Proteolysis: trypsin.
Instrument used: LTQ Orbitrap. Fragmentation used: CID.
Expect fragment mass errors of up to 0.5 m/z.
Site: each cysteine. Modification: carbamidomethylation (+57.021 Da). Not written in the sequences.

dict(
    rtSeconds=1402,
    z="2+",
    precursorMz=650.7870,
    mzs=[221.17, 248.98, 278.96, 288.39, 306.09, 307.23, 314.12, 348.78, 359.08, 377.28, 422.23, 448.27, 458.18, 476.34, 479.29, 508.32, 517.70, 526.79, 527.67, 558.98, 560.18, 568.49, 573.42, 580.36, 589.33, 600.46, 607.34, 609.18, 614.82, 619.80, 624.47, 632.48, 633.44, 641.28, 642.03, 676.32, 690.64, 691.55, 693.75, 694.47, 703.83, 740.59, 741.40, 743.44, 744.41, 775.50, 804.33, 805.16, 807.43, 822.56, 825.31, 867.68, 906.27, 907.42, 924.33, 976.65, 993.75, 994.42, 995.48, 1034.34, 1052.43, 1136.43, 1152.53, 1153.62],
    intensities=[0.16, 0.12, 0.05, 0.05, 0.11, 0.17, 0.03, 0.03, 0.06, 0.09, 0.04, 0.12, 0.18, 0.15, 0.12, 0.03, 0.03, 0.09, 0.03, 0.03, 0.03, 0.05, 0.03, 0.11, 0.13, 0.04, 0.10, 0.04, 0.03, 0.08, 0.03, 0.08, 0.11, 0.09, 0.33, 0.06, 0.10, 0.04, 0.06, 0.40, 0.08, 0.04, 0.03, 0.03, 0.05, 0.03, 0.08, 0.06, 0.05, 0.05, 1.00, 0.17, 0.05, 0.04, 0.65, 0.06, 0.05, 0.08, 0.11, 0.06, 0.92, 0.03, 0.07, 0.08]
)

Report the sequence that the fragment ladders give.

In neutral form, the 2+ precursor at m/z 650.7870 has a mass of 1299.559 Da.

From the C-terminus, the y series, with water plus one proton (19.018) as its origin:
y2 307.23: +288.21 = a gap, perhaps C(+57.02) + K/Q
y3 422.23: +115.00 = D
y4 479.29: +57.06 = G
y5 580.36: +101.07 = T
y6 694.47: +114.11 = N
y7 825.31: +130.84 = M
y8 924.33: +99.02 = V
y9 995.48: +71.15 = A
y10 1052.43: +56.95 = G
End of the y ladder to MH+: 248.14 = a gap, perhaps F + T, or M(+15.99) + T

We read the b series from the N-terminus, starting from a proton (1.007):
b2 248.98: +247.97 = a gap, perhaps F + T, or M(+15.99) + T
b3 306.09: +57.11 = G
b4 377.28: +71.19 = A
b5 476.34: +99.06 = V
b6 607.34: +131.00 = M
b8 822.56: +215.22 = a gap, perhaps K/Q + S, or N + T
b10 994.42: +171.86 = a gap, perhaps A + T, or D + G
How far from the last b ion to MH+ minus water? 288.14 = a gap, perhaps C(+57.02) + K/Q

That gives [gap 247.97]GAVMNTGD[gap 288.21]; these steps do not settle the rest.

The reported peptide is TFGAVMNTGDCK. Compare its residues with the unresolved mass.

TF weighs 248.116, for the gap of 247.97.
C[Carbamidomethyl]K weighs 288.126, for the gap of 288.21.
Whole peptide: calculated 1299.559 Da, measured 1299.559.

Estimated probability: 0.99
Peak identities:
825.31  y7+
1052.43  y10+
924.33  y8+
694.47  y6+
642.03  precursor-H2O++
458.18  b5-H2O+
307.23  y2+
221.17  a2+
476.34  b5+
589.33  b6-H2O+
248.98  b2+
479.29  y4+
448.27  a5+
995.48  y9+
306.09  b3+
580.36  y5+
607.34  b6+
526.79  y10++
377.28  b4+
994.42  b10+
804.33  b8-H2O+
1034.34  y10-H2O+
359.08  b4-H2O+
676.32  y6-H2O+
822.56  b8+
807.43  y7-H2O+
600.46  y11++
422.23  y3+
1136.43  b11-H2O+